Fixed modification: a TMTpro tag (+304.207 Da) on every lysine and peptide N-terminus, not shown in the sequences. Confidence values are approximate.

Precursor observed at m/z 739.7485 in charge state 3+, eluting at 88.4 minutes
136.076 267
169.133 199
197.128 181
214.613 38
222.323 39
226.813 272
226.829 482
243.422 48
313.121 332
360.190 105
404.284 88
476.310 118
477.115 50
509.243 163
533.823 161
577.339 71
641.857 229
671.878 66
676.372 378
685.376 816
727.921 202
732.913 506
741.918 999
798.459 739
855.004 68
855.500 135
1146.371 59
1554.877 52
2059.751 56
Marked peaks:
m/z 741.918: b8^2
m/z 685.376: b7^2
m/z 798.459: b9^2
m/z 732.913: b8-18^2
m/z 676.372: b7-18^2
m/z 313.121: y2
m/z 136.076: Imm-Y
m/z 641.857: b6^2
m/z 169.133: PV-28 internal
m/z 197.128: PV internal
m/z 509.243: y4
m/z 533.823: b4^2
m/z 855.500: b10^2 isotope
m/z 476.310: b3^2
m/z 360.190: PVY internal
m/z 404.284: b1
m/z 577.339: b5^2
m/z 855.004: b10^2
Top candidate: VKDDSESLLLPVYM
Match confidence: 0.99
Modifications: only the fixed ones | Monoisotopic mass: 2216.2260 Da | Precursor error: -1.0 ppm | Bonds covered: 10 of 13 | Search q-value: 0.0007 | Protein match: Major outer membrane protein (Bd0427, Q6MQN4) | Location: 259-272 | Protein's organism: Bdellovibrio bacteriovorus | Cleavage: one end was not made by the enzyme | Order taken from the database: K2-D3, P11-V12, Y13-M14

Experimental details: Digestion of the proteins employed trypsin. Instrument of acquisition: Orbitrap Fusion Lumos.